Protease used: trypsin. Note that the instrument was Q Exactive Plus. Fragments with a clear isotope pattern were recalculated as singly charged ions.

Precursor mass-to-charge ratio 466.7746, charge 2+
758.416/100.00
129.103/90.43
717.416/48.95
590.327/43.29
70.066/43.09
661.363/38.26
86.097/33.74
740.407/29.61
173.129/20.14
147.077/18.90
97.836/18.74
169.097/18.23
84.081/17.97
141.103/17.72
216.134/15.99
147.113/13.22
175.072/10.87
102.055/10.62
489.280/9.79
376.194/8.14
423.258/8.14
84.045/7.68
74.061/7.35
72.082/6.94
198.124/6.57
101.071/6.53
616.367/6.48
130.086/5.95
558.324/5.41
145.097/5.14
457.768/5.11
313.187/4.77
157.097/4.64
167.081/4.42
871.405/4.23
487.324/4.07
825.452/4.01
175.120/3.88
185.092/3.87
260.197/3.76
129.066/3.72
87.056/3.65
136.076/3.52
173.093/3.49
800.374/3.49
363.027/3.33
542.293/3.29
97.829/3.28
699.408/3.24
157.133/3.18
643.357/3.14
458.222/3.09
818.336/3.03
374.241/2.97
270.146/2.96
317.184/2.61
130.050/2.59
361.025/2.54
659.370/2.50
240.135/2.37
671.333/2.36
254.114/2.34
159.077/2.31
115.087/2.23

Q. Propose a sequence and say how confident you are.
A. SKTELNLK 0.99

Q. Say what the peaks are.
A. 147.113 y1; 260.197 y2; 374.241 y3; 487.324 y4; 616.367 y5; 717.416 y6; 423.258 y7²⁺; 216.134 b2; 317.184 b3; 129.103 y1-H2O; 130.086 y1-NH3; 699.408 y6-H2O; 198.124 b2-H2O; 457.768 parent-H2O²⁺; 458.222 int(TELN); 74.061 imm. T; 84.045 imm. E-H2O; 84.081 imm. K-NH3; 86.097 imm. L/I; 87.056 imm. N; 102.055 imm. E